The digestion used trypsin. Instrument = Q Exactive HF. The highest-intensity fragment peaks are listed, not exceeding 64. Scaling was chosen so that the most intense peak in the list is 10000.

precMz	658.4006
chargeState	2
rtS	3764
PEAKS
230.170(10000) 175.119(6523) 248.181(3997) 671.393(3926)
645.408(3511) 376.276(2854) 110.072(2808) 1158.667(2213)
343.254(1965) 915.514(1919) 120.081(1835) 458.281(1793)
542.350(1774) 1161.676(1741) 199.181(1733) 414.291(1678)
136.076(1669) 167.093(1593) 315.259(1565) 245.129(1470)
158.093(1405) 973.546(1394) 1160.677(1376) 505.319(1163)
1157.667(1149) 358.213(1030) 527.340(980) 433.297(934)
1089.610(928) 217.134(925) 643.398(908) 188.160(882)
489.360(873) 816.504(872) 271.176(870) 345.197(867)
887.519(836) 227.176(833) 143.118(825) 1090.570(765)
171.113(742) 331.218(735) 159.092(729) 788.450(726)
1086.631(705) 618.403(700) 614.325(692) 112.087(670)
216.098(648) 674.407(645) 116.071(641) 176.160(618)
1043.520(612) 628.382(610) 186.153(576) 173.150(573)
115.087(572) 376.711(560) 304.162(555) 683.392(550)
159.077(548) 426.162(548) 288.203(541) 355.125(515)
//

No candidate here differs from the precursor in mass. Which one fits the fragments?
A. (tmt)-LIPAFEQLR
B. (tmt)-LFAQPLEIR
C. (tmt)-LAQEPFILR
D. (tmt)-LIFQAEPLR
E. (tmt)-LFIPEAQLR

Answer: C

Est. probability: 0.99
Fragment annotation: tag ion = 230.170; y1 = 175.119; b4 = 671.393; y5 = 645.408; b1 = 343.254; b6 = 915.514; F immonium = 120.081; b3 = 542.350; b2 = 414.291; a1 = 315.259; y1-NH3 = 158.093; y8 = 973.546; PFI internal = 358.213; a4 = 643.398; y2-NH3 = 271.176; a6 = 887.519; R-NH3 immonium = 112.087; y5-NH3 = 628.382; y2 = 288.203